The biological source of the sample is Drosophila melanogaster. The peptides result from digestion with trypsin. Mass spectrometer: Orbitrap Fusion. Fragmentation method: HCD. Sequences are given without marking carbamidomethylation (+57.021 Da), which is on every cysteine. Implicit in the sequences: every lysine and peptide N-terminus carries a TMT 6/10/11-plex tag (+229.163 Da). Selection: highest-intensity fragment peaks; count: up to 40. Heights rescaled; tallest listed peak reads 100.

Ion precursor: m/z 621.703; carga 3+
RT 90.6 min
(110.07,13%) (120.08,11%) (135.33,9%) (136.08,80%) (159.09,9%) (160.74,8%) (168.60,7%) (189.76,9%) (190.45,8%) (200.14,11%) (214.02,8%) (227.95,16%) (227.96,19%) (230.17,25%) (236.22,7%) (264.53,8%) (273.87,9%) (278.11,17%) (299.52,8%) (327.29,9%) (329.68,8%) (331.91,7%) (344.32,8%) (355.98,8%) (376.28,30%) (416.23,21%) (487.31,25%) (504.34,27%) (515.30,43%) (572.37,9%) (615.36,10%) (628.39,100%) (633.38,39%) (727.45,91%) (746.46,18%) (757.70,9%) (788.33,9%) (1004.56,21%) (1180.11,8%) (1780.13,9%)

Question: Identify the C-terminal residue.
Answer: Lysine, K.

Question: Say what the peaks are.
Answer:
mz,ion
376.28,y1 +K
504.34,y2 +Q
633.38,y3 +E
746.46,y4 +L
416.23,b2 +DA
515.30,b3 +V
628.39,b4 +L
727.45,b5 +V
1004.56,b7 +YN
615.36,y3-18
487.31,a3
278.11,int YN
136.08,imm(Y)
230.17,tag ion

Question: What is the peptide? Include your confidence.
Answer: DAVLVYNLLEQK
Confidence: very strong

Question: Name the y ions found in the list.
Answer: y1, y2, y3 and y4.

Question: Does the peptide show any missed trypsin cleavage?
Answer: None present.

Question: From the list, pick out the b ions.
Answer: b2, b3, b4, b5 and b7.

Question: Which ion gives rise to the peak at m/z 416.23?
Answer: m/z 416.23 is identified as b2, representing the first 2 residues (DA), charge 1+.